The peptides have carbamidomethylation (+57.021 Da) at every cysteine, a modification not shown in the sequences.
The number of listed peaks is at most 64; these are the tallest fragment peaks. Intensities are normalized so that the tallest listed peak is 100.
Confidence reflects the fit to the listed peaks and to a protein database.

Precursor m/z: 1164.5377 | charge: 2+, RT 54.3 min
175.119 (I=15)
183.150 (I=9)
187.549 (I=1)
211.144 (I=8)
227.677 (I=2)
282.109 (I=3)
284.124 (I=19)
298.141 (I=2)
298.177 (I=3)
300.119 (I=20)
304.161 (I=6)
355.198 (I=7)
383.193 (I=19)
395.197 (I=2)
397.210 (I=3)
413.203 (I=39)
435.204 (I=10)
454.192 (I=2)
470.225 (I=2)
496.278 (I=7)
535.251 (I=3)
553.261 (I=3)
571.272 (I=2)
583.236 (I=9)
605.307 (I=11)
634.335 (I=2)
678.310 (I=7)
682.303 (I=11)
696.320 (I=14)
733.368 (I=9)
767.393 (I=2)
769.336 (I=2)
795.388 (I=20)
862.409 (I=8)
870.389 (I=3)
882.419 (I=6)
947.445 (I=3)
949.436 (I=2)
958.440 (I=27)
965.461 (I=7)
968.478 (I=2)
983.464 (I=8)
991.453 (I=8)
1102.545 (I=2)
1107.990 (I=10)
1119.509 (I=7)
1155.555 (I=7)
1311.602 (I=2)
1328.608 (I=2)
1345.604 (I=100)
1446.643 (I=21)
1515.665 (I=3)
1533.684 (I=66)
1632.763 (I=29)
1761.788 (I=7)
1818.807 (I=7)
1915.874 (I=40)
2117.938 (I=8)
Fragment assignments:
y1: 175.119
y2: 304.161
y3: 435.204
y5: 605.307
y6: 733.368
y7: 862.409
y8: 991.453
y9: 1119.509
y11: 1345.604
y12: 1446.643
y13: 1533.684
y14: 1632.763
y15: 1761.788
y16: 1818.807
y17: 1915.874
y17++: 958.440
y19: 2117.938
y20++: 1107.990
b2: 211.144
b3: 298.177
b4: 413.203
b7: 696.320
b8: 795.388
b9: 882.419
b10: 983.464
y13-H2O: 1515.665
y17-H2O++: 949.436
b4-H2O: 395.197
b7-H2O: 678.310
b10-H2O: 965.461
a2: 183.150
a8: 767.393
internal PSD-H2O: 282.109
internal PGE: 284.124
internal PSD: 300.119
internal PGEV: 383.193
internal PSDPG: 454.192
internal PGEVS: 470.225
internal PGEVST: 571.272
internal PSDPGE: 583.236
Best match: LPSDPGEVSTPEQEEQGLMER, 99%
PTMs: none
Molecular formula: C96H154N26O39S
Theoretical neutral mass: 2327.0587 Da
Intensity explained: 90%
Cleavages seen: 18 of 20
Protein's organism: Myxococcus xanthus
Order taken from the database: P11-E12, G17-L18

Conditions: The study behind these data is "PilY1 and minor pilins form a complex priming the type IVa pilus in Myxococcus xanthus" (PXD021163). The biological material was derived from Myxococcus xanthus DK 1622. Experimental condition: strain: DK1622 derivative. Cleavage enzyme: trypsin. Spectra were acquired on Q Exactive.